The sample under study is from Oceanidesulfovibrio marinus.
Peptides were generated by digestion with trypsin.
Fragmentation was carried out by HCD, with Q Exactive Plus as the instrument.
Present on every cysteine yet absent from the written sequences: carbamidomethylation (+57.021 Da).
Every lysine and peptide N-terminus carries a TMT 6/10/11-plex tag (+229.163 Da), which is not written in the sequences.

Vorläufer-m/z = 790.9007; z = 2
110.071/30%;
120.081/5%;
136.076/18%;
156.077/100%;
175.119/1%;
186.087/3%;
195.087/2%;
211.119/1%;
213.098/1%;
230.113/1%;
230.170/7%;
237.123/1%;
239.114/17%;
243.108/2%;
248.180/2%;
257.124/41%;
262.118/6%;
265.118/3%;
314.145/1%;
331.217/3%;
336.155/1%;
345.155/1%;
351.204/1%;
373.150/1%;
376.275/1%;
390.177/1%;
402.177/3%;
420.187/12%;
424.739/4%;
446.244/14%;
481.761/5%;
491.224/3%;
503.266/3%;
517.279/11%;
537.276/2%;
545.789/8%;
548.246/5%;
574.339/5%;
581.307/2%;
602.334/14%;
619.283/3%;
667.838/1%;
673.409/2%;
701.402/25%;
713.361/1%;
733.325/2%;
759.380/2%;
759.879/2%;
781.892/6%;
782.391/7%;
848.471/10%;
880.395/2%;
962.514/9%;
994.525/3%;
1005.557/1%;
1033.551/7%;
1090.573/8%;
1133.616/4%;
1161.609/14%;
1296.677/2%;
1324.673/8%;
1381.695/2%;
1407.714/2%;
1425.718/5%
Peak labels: Imm-H 110.071 | Imm-F 120.081 | Imm-Y 136.076 | y1 156.077 | NA internal 186.087 | tag ion 230.170 | YT-CO internal 237.123 | y2-H2O 239.114 | NAG internal 243.108 | y2 257.124 | FN internal 262.118 | YT internal 265.118 | NAGA internal 314.145 | b1 331.217 | AYT internal 336.155 | FNAG internal 390.177 | y3-H2O 402.177 | y3 420.187 | b2 446.244 | y4 491.224 | b3 503.266 | y5 548.246 | a4 574.339 | b4 602.334 | y6 619.283 | a5 673.409 | b5 701.402 | y7 733.325 | p-H2O^2+ 781.892 | p-NH3^2+ 782.391 | b6 848.471 | y8 880.395 | b7 962.514 | a8 1005.557 | b8 1033.551 | b9 1090.573 | a10 1133.616 | b10 1161.609 | a11 1296.677 | b11 1324.673 | b12-H2O 1407.714 | b12 1425.718
Candidate sequences:
- TDGVVFNAGAYTH [0.99]
Modified residues: only the fixed ones; Elemental formula: C68[13C]4H106N17[15N]O22; Intensity explained: 88%; Bonds covered: 12 of 12; Source protein: 3-dehydroquinate dehydratase (aroQ, A0A6P1ZI46); Location: 75-87; Order not fixed by the main ion series: none